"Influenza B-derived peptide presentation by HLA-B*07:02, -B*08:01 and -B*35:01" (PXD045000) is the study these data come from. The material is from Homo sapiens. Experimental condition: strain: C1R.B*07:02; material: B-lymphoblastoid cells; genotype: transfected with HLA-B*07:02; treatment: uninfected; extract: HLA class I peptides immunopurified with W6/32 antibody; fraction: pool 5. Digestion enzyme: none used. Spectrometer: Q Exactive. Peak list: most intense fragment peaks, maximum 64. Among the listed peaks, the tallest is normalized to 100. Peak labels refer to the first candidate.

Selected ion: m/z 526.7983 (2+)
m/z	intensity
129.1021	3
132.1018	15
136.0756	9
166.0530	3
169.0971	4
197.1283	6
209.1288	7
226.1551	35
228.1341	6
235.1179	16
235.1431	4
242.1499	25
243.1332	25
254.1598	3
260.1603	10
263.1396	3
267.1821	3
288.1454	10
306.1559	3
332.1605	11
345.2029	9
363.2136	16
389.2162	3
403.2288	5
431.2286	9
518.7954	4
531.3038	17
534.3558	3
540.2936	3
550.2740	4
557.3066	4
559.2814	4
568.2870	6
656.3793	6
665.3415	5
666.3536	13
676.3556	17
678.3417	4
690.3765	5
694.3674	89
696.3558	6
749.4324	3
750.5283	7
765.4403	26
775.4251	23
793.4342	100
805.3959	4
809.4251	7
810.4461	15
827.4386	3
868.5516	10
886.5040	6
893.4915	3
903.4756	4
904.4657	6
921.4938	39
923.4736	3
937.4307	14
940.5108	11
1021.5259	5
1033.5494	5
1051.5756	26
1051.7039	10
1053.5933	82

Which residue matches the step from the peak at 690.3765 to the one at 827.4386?
The residue matching the gap of 137.0621 is histidine (H), residue mass 137.0589.

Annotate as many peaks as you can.
m/z 132.1018: y(1) +L
m/z 260.1603: y(2) +Q
m/z 690.3765: y(6)
m/z 827.4386: y(7) +H
m/z 226.1551: b(2) +KP
m/z 363.2136: b(3) +H
m/z 531.3038: b(5) +PA
m/z 694.3674: b(6) +Y
m/z 793.4342: b(7) +V
m/z 921.4938: b(8) +Q
m/z 242.1499: y(2)-18
m/z 243.1332: y(2)-17
m/z 209.1288: b(2)-17
m/z 345.2029: b(3)-18
m/z 676.3556: b(6)-18
m/z 775.4251: b(7)-18
m/z 903.4756: b(8)-18
m/z 904.4657: b(8)-17
m/z 765.4403: a(7)
m/z 169.0971: internal PA
m/z 228.1341: internal VQ
m/z 235.1179: internal PH
m/z 235.1431: internal YV-28
m/z 263.1396: internal YV
m/z 306.1559: internal HPA
m/z 332.1605: internal PAY
m/z 431.2286: internal PAYV
m/z 665.3415: internal PHPAYV
m/z 136.0756: imm. Y

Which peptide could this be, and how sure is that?
KPHPAYVQL (0.98)

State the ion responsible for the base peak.
The signal at m/z 793.4342 corresponds to b(7), namely the first 7 residues (KPHPAYV), charge 1+.